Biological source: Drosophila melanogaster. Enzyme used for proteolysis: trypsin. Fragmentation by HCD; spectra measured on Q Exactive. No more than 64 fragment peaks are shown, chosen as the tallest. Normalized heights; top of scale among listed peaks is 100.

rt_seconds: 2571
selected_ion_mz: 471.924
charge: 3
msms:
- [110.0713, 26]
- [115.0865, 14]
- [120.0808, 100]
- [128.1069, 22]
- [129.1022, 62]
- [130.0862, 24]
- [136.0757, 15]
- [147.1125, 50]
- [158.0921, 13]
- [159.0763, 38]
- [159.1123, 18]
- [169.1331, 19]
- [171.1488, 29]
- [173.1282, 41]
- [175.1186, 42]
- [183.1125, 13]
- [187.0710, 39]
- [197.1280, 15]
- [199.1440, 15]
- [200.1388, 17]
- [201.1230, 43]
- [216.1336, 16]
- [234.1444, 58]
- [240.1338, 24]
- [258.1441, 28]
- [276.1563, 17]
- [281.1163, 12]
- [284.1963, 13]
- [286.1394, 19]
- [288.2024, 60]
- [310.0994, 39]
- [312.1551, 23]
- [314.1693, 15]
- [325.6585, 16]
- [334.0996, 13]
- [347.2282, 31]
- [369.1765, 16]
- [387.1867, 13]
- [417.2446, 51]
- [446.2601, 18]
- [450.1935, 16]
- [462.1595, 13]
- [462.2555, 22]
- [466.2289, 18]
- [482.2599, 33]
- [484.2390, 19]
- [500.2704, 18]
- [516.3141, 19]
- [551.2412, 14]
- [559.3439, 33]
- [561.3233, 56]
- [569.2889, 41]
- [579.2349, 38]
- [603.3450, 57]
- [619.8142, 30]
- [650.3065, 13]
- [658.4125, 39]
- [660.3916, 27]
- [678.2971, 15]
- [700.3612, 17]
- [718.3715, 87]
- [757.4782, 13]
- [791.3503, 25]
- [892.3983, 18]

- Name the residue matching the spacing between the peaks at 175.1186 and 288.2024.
  It works out to 113.0838, which fits leucine or isoleucine (L/I) (residue mass 113.0841).

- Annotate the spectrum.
  175.12 [y(1)], 288.20 [y(2)], 417.24 [y(3)], 516.31 [y(4)], 603.35 [y(5)], 718.37 [y(6)], 258.14 [b(2)], 387.19 [b(3)], 500.27 [b(4)], 158.09 [y(1)-NH3], 700.36 [y(6)-H2O], 240.13 [b(2)-H2O], 369.18 [b(3)-H2O], 482.26 [b(4)-H2O], 312.16 [PVD internal]

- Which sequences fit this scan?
  1. EKEIPVDSVEIR (0.99)

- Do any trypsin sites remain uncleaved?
  Missed after K2; count 1.

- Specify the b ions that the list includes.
  b2, b3 and b4.

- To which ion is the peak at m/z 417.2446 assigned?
  m/z 417.2446 = y(3); the last 3 residues (EIR), charge 1+.

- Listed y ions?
  y1, y2, y3, y4, y5 and y6.